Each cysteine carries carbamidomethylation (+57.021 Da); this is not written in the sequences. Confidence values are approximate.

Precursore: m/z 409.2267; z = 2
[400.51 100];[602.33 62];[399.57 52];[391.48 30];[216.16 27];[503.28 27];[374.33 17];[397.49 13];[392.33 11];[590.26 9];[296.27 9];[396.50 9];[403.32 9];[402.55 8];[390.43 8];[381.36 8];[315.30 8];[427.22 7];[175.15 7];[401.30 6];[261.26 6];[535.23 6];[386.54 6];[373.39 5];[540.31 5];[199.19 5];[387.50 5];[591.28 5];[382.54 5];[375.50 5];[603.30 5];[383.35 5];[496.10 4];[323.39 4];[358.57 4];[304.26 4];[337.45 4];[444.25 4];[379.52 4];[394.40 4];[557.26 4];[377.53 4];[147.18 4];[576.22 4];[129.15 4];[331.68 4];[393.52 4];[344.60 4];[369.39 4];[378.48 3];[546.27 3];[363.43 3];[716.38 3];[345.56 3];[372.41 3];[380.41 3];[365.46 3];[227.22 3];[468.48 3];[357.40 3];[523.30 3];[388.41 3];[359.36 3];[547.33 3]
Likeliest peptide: TNVEINK
Estimated confidence: 90%
Elemental formula: C34H60N10O13 | Calculated monoisotopic mass: 816.4341 Da | Error: +5.8 ppm | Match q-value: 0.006 | Stretches of unproven order: none
Peak assignments:
129.15 → y1-H2O
147.18 → y1
199.19 → b2-NH3
216.16 → b2
261.26 → y2
315.30 → b3
374.33 → y3
375.50 → y3 M+1
400.51 → precursor-H2O(2+)
427.22 → b4-NH3
444.25 → b4
503.28 → y4
540.31 → b5-NH3
557.26 → b5
602.33 → y5
603.30 → y5 M+1
716.38 → y6

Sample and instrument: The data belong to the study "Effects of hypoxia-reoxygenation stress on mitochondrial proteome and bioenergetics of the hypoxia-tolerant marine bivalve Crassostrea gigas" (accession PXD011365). Sample origin: Magallana gigas. Gill mitochondria isolated; total proteins separated by 1D PAGE and in-gel trypsin digested (LTQ Orbitrap Classic), or phosphoproteins enriched with Pro-Q Diamond, short 1D PAGE cleanup, in-gel digestion, StageTips; C18 nanoLC, data-dependent CID MS/MS on LTQ Orbitrap Velos. Experimental condition: material: gill mitochondria; extract: phosphoprotein-enriched mitochondrial proteins. Protease for the digest: trypsin. Fragments were measured at unit resolution, so match them within 0.5 m/z.